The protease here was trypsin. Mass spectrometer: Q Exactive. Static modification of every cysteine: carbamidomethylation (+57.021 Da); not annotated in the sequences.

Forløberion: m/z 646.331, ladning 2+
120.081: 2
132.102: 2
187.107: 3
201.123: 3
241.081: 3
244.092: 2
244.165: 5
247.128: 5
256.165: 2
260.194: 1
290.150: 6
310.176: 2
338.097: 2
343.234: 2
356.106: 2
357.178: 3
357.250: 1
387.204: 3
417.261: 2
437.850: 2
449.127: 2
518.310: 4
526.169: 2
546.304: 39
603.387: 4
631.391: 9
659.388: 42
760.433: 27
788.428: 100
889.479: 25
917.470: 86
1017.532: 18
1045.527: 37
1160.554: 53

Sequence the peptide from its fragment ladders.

The precursor ion at m/z 646.331 carries charge 2+, so its neutral mass is 1290.647 Da.

Starting from a proton (1.007), the b series reads from the N-terminus:
b? 417.261: +416.254 = a gap, left open
b? 546.304: +129.043 = E
b? 659.388: +113.084 = L/I
b? 788.428: +129.040 = E
b? 917.470: +129.042 = E
b? 1045.527: +128.057 = Q
b? 1160.554: +115.027 = D
Subtracting water and the last b ion from MH+: 113.09 = L/I

Together the steps give [416.254]ELEEQDL, with each open stretch written as its mass. L stands for leucine or isoleucine, which have the same mass.

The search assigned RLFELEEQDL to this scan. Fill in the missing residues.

416.254 = RLF (calculated 416.254)
The whole peptide comes to 1290.646 Da, against 1290.647 measured.

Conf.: secure
Peak assignments: b6+ = 788.428 | b7+ = 917.470 | b9+ = 1160.554 | b5+ = 659.388 | b4+ = 546.304 | b8+ = 1045.527 | a6+ = 760.433 | a7+ = 889.479 | a8+ = 1017.532 | a5+ = 631.391 | y2+ = 247.128 | a4+ = 518.310 | y3-H2O+ = 357.178 | b3+ = 417.261 | internal QD = 244.092 | imm(F) = 120.081 | y1+ = 132.102